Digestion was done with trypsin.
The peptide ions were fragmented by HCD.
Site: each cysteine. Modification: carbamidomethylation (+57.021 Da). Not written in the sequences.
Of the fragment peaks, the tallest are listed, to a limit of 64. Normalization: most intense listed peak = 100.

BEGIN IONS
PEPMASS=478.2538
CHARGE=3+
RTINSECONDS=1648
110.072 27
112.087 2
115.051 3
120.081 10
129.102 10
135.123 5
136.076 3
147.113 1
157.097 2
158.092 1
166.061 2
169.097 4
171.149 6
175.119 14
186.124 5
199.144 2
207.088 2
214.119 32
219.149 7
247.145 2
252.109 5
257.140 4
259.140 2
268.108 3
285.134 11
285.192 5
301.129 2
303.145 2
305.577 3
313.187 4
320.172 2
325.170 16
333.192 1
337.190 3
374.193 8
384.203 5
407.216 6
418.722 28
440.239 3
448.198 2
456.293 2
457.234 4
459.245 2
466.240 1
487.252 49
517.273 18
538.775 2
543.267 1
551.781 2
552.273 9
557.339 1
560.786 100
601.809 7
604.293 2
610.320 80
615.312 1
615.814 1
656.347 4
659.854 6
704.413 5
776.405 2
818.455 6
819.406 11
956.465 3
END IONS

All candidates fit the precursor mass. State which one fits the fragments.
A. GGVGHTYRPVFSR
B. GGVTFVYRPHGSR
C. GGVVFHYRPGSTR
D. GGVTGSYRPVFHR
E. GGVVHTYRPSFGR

Answer: C
In terms of matched b and y ions, the counts are 5 for A, 5 for B, 12 for C, 6 for D and 8 for E.

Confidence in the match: confident
Peak annotations:
ion	m/z
imm H	110.072
imm R-NH3	112.087
b2+	115.051
imm F	120.081
internal GV-CO	129.102
imm Y	136.076
internal GV	157.097
y1-NH3+	158.092
internal VV-CO	171.149
y1+	175.119
a3+	186.124
internal VV	199.144
b3+	214.119
internal VF-CO	219.149
internal VF	247.145
internal FH-CO	257.140
y5++	259.140
internal FH	285.134
a4+	285.192
internal HY	301.129
b4+	313.187
internal YR	320.172
y6++	337.190
internal VFH	384.203
y10+++	407.216
y7++	418.722
y11+++	440.239
internal FHY	448.198
internal HYR	457.234
y12+++	459.245
y8++	487.252
y5+	517.273
y9-H2O++	551.781
y9-NH3++	552.273
y9++	560.786
y10-NH3++	601.809
y10++	610.320
y6-NH3+	656.347
y11++	659.854
y7-NH3+	819.406
y8-NH3+	956.465